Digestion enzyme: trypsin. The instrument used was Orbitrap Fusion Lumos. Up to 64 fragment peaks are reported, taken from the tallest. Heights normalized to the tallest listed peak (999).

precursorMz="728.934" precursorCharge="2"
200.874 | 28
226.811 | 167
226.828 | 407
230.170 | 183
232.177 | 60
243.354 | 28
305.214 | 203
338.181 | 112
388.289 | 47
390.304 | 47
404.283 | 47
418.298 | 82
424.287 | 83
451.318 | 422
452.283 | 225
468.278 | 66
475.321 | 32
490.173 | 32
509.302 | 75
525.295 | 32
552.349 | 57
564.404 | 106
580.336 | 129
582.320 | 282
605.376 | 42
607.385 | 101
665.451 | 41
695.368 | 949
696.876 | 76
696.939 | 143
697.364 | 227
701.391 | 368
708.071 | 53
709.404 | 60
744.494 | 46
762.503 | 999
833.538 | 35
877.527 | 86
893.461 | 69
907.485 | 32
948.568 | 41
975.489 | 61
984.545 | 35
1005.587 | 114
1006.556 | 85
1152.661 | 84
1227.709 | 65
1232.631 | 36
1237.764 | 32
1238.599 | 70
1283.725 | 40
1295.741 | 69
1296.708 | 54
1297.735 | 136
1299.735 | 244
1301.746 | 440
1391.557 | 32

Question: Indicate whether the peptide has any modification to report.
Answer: Yes, a TMTpro tag on the N-terminus and a TMTpro tag on K8.

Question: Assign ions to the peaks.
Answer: y1 +K(+304.21) 451.32 | y2 +L 564.40 | y3 +T 665.45 | y4 +P 762.50 | y5 +D 877.53 | y6 +A 948.57 | y7 +G 1005.59 | b1 +(+304.21)-F 452.28 | b2 +G 509.30 | b3 +A 580.34 | b4 +D 695.37 | b6 +PT 893.46 | b7 +L 1006.56 | y4-H2O 744.49 | a1 424.29 | a3 552.35 | tag ion 305.21

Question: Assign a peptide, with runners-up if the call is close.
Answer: {"(+304.21)-FGADPTLK(+304.21)": "high"}